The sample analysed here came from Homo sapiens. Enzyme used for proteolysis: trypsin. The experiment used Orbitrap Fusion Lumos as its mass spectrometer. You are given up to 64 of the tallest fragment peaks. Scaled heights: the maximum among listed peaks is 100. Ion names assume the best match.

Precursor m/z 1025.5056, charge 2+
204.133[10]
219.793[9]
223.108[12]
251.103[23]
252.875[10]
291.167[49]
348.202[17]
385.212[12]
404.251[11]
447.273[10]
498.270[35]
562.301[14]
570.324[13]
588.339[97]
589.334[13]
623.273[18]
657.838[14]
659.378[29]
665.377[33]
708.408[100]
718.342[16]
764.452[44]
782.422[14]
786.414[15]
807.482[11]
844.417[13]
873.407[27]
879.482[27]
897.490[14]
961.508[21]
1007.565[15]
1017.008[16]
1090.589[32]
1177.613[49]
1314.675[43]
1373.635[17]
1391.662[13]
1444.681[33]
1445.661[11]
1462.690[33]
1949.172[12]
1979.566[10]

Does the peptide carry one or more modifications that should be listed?
The answer is no.

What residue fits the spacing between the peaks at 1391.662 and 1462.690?
The residue matching the gap of 71.028 is alanine (A), residue mass 71.037.

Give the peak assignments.
y2 at 204.13, a2 at 223.11, b2 at 251.10, y3 at 291.17, internal-PSLS at 385.21, y4 at 404.25, y6-H2O at 570.32, y6 at 588.34, b6 at 623.27, y14^2 at 657.84, y7 at 659.38, b7-H2O at 718.34, y17^2 at 786.41, b8 at 873.41, prec-NH3^2 at 1017.01, y12 at 1090.59, y13 at 1177.61, y14 at 1314.68, b14-H2O at 1373.64, b14 at 1391.66, b15-H2O at 1444.68, b15 at 1462.69

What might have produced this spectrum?
SYLDSGIHSGATTTAPSLSGK
Est. probability: 99%
Alternative assignments: -

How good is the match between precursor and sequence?
Theoretical m/z 1025.5080; mass error -2.3 ppm.